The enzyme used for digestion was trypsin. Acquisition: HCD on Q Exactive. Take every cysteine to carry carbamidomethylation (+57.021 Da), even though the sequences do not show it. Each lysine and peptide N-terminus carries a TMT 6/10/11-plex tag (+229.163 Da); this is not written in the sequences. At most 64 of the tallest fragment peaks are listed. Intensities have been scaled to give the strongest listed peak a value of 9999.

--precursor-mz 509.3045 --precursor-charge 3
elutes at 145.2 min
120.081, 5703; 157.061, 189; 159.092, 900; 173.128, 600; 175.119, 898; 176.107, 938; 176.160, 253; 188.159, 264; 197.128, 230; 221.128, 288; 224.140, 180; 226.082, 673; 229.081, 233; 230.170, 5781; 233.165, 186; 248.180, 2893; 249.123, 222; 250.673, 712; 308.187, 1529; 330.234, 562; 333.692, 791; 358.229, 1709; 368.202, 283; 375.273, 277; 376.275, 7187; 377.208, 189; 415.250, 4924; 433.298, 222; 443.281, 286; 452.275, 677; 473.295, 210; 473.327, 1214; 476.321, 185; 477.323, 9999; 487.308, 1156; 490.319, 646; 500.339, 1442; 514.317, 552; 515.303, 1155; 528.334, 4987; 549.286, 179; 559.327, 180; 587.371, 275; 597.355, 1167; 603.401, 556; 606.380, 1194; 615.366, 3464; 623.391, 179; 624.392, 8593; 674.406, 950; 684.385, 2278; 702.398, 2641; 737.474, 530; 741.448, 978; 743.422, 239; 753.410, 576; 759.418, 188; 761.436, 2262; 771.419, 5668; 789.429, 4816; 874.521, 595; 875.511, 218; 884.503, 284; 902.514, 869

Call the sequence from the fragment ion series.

Precursor: m/z 509.3045; charge: 3+; neutral mass: 1524.892 Da.

The y ions, taken from the C-terminus, build up from water plus a proton (19.018):
y1 376.275: +357.257 = K(+229.16)
y2 477.323: +101.048 = T
y3 624.392: +147.069 = F
y4 737.474: +113.082 = L/I
What is left from the last y ion to MH+: 788.42 = a stretch that the mass alone does not identify

b series, read from the N-terminus, starting from a proton (1.007):
b1 358.229: +357.222 = Q with the terminal +229.16
b2 415.250: +57.021 = G
b3 528.334: +113.084 = L/I
b4 615.366: +87.032 = S
b5 702.398: +87.032 = S
b6 789.429: +87.031 = S
b7 902.514: +113.085 = L/I
Step from the final b ion to the whole peptide (MH+ - H2O): 605.37 = a stretch that the mass alone does not identify

The sequence assigned to this spectrum is QGLSSSIFTK, and its computed mass is 1524.892 Da. The steps do not tell L from I, so the letters chosen there are not shown by the ladders.

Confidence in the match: very strong
Peak labels: 120.081: imm F; 221.128: FT-CO internal; 230.170: intact tag; 249.123: FT internal; 330.234: a1; 358.229: b1; 376.275: y1; 415.250: b2; 477.323: y2; 500.339: a3; 528.334: b3; 587.371: a4; 597.355: b4-H2O; 606.380: y3-H2O; 615.366: b4; 624.392: y3; 674.406: a5; 684.385: b5-H2O; 702.398: b5; 737.474: y4; 761.436: a6; 771.419: b6-H2O; 789.429: b6; 874.521: a7; 884.503: b7-H2O; 902.514: b7